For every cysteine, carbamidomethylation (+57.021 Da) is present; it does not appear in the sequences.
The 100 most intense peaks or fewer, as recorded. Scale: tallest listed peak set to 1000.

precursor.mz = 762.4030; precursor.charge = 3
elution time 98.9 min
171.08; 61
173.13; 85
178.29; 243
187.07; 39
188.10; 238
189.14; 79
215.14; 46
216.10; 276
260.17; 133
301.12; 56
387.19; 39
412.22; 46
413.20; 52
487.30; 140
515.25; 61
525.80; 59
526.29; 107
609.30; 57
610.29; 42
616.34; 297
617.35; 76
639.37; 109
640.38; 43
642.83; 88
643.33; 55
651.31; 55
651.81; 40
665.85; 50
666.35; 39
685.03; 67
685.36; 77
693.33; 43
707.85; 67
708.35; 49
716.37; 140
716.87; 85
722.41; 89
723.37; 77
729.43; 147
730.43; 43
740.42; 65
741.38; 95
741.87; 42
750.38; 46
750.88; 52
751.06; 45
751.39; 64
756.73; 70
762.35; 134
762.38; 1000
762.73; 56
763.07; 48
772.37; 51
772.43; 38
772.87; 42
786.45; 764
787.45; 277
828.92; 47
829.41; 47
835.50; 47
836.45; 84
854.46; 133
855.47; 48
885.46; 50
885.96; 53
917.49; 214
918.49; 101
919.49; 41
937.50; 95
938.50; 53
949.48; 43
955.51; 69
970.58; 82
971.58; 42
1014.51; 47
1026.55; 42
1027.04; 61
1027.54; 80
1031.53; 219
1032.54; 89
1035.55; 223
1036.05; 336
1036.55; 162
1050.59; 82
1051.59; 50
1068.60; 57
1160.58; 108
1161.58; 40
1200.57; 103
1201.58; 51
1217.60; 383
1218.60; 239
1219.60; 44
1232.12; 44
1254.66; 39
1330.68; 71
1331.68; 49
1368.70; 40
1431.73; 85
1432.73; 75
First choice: NTPVSELITLGENMGLENLAR(+14.02)
Est. probability: 90%
Modifications: methylation on R21
Formula: C97H165N27O34S
Calculated mass: 2284.1733 Da
Mass error: +6.1 ppm
Matched intensity: 69%
Backbone bonds with an ion: 15 of 20
Order taken from the database: N1-T2, P3-V4, S5-L7, N18-L19
Peaks accounted for:
ion	m/z
GE internal	187.07
a2	188.10
y1	189.14
IT internal	215.14
b2	216.10
y2	260.17
GEN internal	301.12
b4	412.22
PVSE internal	413.20
y4	487.30
PVSEL internal	526.29
y11++	609.30
b6-H2O	610.29
y5	616.34
y5 isotope	617.35
PVSELI internal	639.37
PVSELI internal isotope	640.38
y12++	665.85
y12++ isotope	666.35
y13-NH3++	707.85
y13-NH3++ isotope	708.35
y13++	716.37
y13++ isotope	716.87
b7-H2O	723.37
y6	729.43
y6 isotope	730.43
b7	741.38
parent-NH3+++	756.73
y7	786.45
y7 isotope	787.45
b8-H2O	836.45
b8	854.46
b8 isotope	855.47
y16-NH3++	885.46
y16-NH3++ isotope	885.96
y8	917.49
y8 isotope	918.49
y8 2nd isotope	919.49
b9	955.51
y9-NH3	1014.51
y19-H2O++	1026.55
y19-NH3++	1027.04
y19-NH3++ isotope	1027.54
y9	1031.53
y9 isotope	1032.54
y19++	1035.55
y19++ isotope	1036.05
y19++ 2nd isotope	1036.55
b10-H2O	1050.59
b10-H2O isotope	1051.59
b10	1068.60
y10	1160.58
y10 isotope	1161.58
y11-NH3	1200.57
y11-NH3 isotope	1201.58
y11	1217.60
y11 isotope	1218.60
y11 2nd isotope	1219.60
b12	1254.66
y12	1330.68
y12 isotope	1331.68
b13	1368.70
y13	1431.73
y13 isotope	1432.73

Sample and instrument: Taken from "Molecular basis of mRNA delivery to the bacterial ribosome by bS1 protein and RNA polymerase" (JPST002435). Derived from Escherichia coli. enzyme=trypsin. The instrument in this experiment was Orbitrap Fusion Lumos; ions were fragmented by HCD.